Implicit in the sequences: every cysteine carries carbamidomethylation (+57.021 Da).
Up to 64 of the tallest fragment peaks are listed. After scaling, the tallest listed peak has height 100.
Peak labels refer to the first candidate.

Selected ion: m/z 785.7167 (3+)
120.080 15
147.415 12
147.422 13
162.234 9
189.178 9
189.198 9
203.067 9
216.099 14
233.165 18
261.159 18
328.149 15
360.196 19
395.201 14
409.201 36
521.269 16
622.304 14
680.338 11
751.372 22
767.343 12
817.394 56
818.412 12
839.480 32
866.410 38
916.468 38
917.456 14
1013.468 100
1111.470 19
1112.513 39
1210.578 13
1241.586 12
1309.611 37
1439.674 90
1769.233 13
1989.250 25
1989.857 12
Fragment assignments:
m/z 120.080: Imm-F
m/z 216.099: b2
m/z 328.149: PTE internal
m/z 360.196: y3
m/z 409.201: b7^2
m/z 622.304: b11^2
m/z 680.338: b6
m/z 751.372: y6
m/z 817.394: b7
m/z 866.410: y7
m/z 916.468: b8
m/z 1013.468: y8
m/z 1241.586: y10
m/z 1439.674: y12
Candidates:
- SQVHDIHVPTEVFDYIDQGR - 99%
Molecular formula: C104H155N29O34; Precursor error: -0.4 ppm; Source protein: Mediator of RNA polymerase II transcription subunit 10 (LOC118272525, A0A2H1VYD2); Residues: 56-75; Precursor neutral mass: 2354.128 Da; Order taken from the database: S1-Q2, V3-I6, P9-T10, Y15-D17, Q18-R20

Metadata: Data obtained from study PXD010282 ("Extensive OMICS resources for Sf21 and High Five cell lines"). Species in the dataset: Spodoptera frugiperda and Trichoplusia ni. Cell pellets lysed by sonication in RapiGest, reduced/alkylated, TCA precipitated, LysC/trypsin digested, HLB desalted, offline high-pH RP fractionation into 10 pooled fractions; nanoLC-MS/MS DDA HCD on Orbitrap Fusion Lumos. Experimental condition: strain: High Five; material: cells; extract: tryptic peptides, high pH reversed-phase prefractionated; method: MaxQuant Andromeda peak list, HCD FTMS. Cleaved with trypsin. These are deconvoluted peaks, so an ion of higher charge, the precursor included, can appear at its 1+ m/z.